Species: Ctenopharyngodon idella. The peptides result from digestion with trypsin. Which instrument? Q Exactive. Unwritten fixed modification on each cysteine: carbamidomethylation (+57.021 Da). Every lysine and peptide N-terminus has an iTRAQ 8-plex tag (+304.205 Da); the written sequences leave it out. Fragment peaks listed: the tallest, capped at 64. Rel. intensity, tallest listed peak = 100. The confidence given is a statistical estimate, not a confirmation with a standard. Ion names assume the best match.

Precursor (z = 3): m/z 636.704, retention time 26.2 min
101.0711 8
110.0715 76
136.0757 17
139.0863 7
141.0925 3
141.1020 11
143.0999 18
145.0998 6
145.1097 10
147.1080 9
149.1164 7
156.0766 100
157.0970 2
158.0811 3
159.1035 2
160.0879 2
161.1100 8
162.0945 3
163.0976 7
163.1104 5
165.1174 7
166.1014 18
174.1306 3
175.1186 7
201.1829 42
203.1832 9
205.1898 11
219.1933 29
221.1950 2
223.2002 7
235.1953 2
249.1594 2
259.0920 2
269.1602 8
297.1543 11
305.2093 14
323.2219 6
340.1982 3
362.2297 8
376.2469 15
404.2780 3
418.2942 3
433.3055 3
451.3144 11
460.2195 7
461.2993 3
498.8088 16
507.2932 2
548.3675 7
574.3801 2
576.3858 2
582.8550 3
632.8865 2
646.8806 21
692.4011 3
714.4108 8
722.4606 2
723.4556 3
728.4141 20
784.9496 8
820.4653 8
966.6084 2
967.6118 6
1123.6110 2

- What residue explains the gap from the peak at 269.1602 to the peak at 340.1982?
  It works out to 71.0380, which fits alanine (A) (residue mass 71.0371).

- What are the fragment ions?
  156.08  y1
269.16  y2
340.20  y3
376.25  b1
507.29  b2
498.81  b4^2+
582.86  b6^2+
646.88  b7^2+
728.41  b8^2+
784.95  b9^2+
820.47  b10^2+
297.15  int(PAQ)
460.22  int(PAQY)
101.07  immonium Q
110.07  immonium H
136.08  immonium Y
305.21  cleaved tag

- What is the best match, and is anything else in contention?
  * AMGKPAQYIAIH	0.99

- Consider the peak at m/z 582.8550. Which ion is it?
  What appears at m/z 582.8550 is b6^2+, namely the first 6 residues (AMGKPA), charge 2+.